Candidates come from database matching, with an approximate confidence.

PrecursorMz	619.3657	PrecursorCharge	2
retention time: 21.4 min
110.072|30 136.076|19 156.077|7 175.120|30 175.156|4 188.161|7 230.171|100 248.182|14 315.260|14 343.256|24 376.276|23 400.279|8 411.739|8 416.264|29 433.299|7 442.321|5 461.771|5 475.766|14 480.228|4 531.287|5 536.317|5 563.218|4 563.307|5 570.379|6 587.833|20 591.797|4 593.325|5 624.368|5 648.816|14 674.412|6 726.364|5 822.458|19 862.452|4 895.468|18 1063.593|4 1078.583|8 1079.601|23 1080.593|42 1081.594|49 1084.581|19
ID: (tmt)-LGLGHN(deam)QIR
Conf.: very strong
Modified residues: a TMT 6/10/11-plex tag on the N-terminus and deamidation on N6
Monoisotopic mass: 1236.7142 Da
Intensity explained: 50%
Backbone bonds with an ion: 7 of 8
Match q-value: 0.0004
Protein's organism: Homo sapiens
Neutral mass: 1236.717 Da
Residues whose order the peaks leave open: L3-G4
Interpreted peaks:
y1 175.120
y3 416.264
y4 531.287
y8 895.468
b1 343.256
b2 400.279
b4 570.379
b6 822.458
b6++ 411.739
b7++ 475.766
b8 1063.593
a1 315.260
imm. H 110.072
tag ion 230.171

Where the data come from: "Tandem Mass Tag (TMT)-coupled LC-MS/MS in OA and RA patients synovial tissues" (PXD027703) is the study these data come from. Origin (species): Homo sapiens. Conditions of this sample: run type: fraction series; material: synovial tissue; mixed groups: rheumatoid arthritis pools and osteoarthritis pools; extract: high pH reversed-phase peptide fraction. Proteolysis: trypsin. Mass spectrometer Q Exactive, fragmentation HCD.